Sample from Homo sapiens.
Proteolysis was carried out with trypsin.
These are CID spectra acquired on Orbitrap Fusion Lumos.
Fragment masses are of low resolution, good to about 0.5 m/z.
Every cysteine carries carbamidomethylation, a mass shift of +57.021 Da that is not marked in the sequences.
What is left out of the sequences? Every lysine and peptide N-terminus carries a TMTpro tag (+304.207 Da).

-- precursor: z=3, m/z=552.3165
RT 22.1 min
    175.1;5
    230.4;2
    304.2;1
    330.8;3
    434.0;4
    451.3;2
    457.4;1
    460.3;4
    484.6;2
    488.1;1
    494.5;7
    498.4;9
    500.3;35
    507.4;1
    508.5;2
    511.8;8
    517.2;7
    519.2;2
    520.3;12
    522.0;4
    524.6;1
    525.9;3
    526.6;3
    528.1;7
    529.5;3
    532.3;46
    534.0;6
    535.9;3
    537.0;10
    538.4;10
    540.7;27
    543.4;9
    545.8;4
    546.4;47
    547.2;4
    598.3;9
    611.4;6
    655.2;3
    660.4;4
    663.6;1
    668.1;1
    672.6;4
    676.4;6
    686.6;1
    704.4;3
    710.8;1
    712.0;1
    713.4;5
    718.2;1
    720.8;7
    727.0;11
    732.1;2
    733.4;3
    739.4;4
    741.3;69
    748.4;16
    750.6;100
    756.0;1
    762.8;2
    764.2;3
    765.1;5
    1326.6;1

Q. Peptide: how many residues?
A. Residues: 8.

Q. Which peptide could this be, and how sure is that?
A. EKEAERER
Estimated probability: 98%

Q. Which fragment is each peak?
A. y1 at 175.1 | y5++ at 330.8 | y3 at 460.3 | b3++ at 498.4 | b4++ at 534.0 | precursor-H2O+++ at 546.4 | b5++ at 598.3 | y7++ at 611.4 | y5 at 660.4 | b6++ at 676.4 | b7-H2O++ at 732.1 | b7++ at 741.3

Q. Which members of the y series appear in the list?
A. y1, y3, y5 and y7.

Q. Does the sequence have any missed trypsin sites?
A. n = 2; after K2 and R6.

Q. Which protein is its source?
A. Apoptotic chromatin condensation inducer in the nucleus (ACIN1, Q9UKV3), residues 1264 to 1271.

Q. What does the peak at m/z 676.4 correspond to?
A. m/z 676.4: b6++, the first 6 residues (EKEAER), charge 2+.